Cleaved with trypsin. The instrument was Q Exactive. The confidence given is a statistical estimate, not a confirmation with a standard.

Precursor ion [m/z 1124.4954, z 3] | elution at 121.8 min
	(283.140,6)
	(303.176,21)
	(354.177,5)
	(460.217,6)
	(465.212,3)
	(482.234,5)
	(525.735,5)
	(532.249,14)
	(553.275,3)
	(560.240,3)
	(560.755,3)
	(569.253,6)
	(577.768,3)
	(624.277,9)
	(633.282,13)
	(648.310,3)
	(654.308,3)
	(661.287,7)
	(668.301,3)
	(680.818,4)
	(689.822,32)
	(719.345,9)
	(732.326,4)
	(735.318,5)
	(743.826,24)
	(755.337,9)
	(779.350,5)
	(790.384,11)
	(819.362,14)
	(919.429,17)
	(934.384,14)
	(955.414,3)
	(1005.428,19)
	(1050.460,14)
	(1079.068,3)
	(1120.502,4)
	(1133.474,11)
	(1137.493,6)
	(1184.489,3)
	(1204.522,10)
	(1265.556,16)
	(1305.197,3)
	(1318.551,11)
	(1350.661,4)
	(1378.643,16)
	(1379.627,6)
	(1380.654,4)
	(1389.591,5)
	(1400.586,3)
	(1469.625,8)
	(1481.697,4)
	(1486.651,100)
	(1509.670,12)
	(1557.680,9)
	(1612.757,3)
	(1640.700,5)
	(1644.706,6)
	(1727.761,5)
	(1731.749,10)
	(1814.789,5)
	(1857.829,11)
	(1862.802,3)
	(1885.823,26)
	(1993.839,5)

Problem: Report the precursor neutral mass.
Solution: Multiplying (m/z − 1.00728) by 3 gives a neutral mass of 3370.464 Da.

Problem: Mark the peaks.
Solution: 303.176 (y2 +QR); 532.249 (y5 +GGD); 661.287 (y6 +E); 732.326 (y7 +A); 819.362 (y8 +S); 934.384 (y9 +D); 1005.428 (y10 +A); 1133.474 (y11 +Q); 1204.522 (y12 +A); 1318.551 (y13 +N); 1389.591 (y14 +A); 1486.651 (y15 +P); 743.826 (y15(2+)); 1557.680 (y16 +A); 779.350 (y16(2+)); 1644.706 (y17 +S); 1731.749 (y18 +S); 1862.802 (y19 +M); 1993.839 (y20 +M); 648.310 (b5); 719.345 (b6 +A); 790.384 (b7 +A); 919.429 (b8 +E); 460.217 (b8(2+)); 1050.460 (b9 +M); 525.735 (b9(2+)); 1137.493 (b10 +S); 569.253 (b10(2+)); 1265.556 (b11 +Q); 633.282 (b11(2+)); 1378.643 (b12 +L); 689.822 (b12(2+)); 1509.670 (b13 +M); 755.337 (b13(2+)); 1640.700 (b14 +M); 1727.761 (b15 +S); 1814.789 (b16 +S); 1885.823 (b17 +A); 1469.625 (y15-NH3); 735.318 (y15-NH3(2+)); 560.240 (b4-NH3); 624.277 (b11-H2O(2+)); 680.818 (b12-H2O(2+)); 1857.829 (a17); 283.140 (internal PAN); 354.177 (internal APAN); 482.234 (internal PANAQ); 553.275 (internal PANAQA)

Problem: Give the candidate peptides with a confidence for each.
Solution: RYEQAAAEMSQLMMSSAPANAQADSAEGGDQR [99%]

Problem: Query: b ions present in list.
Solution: b5, b6, b7, b8, b9, b10, b11, b12, b13, b14, b15, b16 and b17.

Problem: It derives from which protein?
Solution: Uncharacterized protein (C3747_24g327, A0A2V2X812, Trypanosoma cruzi), residues 336 to 367.

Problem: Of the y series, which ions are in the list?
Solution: y2, y5, y6, y7, y8, y9, y10, y11, y12, y13, y14, y15, y16, y17, y18, y19 and y20.